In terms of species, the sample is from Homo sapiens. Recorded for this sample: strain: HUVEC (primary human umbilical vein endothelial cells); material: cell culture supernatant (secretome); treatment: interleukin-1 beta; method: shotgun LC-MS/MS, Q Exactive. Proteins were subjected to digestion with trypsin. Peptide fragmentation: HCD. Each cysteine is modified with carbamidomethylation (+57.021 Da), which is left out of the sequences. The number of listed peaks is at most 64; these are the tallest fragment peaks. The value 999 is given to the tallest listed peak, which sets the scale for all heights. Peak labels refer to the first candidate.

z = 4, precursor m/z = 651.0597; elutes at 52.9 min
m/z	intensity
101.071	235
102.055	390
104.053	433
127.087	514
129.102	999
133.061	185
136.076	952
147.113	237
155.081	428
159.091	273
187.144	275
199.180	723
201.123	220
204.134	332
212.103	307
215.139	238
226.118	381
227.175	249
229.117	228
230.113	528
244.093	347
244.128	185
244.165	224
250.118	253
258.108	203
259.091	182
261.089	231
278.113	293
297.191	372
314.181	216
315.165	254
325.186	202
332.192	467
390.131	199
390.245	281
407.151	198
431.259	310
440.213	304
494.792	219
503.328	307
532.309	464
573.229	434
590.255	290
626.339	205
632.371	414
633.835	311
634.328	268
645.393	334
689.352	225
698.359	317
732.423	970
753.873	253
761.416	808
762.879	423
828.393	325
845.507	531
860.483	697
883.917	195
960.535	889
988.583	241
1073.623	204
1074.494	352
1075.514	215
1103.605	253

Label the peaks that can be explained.
| m/z | ion |
|---|---|
| 101.071 | immonium Q |
| 102.055 | immonium E |
| 104.053 | immonium M |
| 127.087 | a2 |
| 129.102 | y1-H2O |
| 136.076 | immonium Y |
| 147.113 | y1 |
| 155.081 | b2 |
| 226.118 | b3 |
| 390.131 | MEE internal |
| 390.245 | y3 |
| 494.792 | y8++ |
| 503.328 | y4 |
| 573.229 | b6-NH3 |
| 590.255 | b6 |
| 632.371 | y5 |
| 633.835 | y10++ |
| 689.352 | y11-H2O++ |
| 698.359 | y11++ |
| 753.873 | y12-H2O++ |
| 761.416 | y6 |
| 762.879 | y12++ |
| 828.393 | y13++ |
| 860.483 | y7 |
| 883.917 | y14-NH3++ |
| 988.583 | y8 |
| 1103.605 | y9 |

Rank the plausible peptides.
* GPASNYLDQMEEYDKVEEISRK (confidence 99%)

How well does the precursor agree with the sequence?
A theoretical m/z of 651.0589 puts the error at +1.2 ppm.